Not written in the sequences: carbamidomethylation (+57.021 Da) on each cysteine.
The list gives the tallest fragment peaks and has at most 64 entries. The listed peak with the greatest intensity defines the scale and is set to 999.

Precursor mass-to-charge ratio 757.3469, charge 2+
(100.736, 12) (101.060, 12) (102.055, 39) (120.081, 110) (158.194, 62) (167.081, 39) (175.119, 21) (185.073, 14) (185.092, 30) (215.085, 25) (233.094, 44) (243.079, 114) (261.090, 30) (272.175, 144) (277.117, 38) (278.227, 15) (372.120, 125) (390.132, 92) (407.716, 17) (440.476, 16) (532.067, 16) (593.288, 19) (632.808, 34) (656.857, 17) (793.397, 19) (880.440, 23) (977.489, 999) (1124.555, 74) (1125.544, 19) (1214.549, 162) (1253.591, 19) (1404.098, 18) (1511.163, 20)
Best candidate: EMEFPSSLTSTER
Conf.: 99%
Competing matches: none found
Modified residues: none | Molecular formula: C63H100N16O25S | Monoisotopic mass: 1512.6766 Da | Cleavages seen: 7 of 12 | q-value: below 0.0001 | Source protein: 3'-5' RNA helicase YTHDC2 (YTHDC2, Q9H6S0) | Position in protein: 63-75
Fragment matches: 102.055 = a1 | 120.081 = imm. F | 167.081 = internal PS-H2O | 175.119 = y1 | 185.092 = internal PS | 233.094 = a2 | 243.079 = b2-H2O | 261.090 = b2 | 277.117 = internal EF | 372.120 = b3-H2O | 390.132 = b3 | 593.288 = y5 | 793.397 = y7 | 880.440 = y8 | 977.489 = y9 | 1124.555 = y10 | 1253.591 = y11

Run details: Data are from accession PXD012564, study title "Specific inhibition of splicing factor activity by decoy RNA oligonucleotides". The biological source of the sample is Homo sapiens. Conditions of this sample: strain: HEK293; material: nuclear extract; extract: biotinylated RNA oligonucleotide pull-down. The proteins underwent trypsin digestion. Instrument used: Q Exactive. Fragment m/z values are singly charged equivalents where a charge could be assigned, and as recorded otherwise.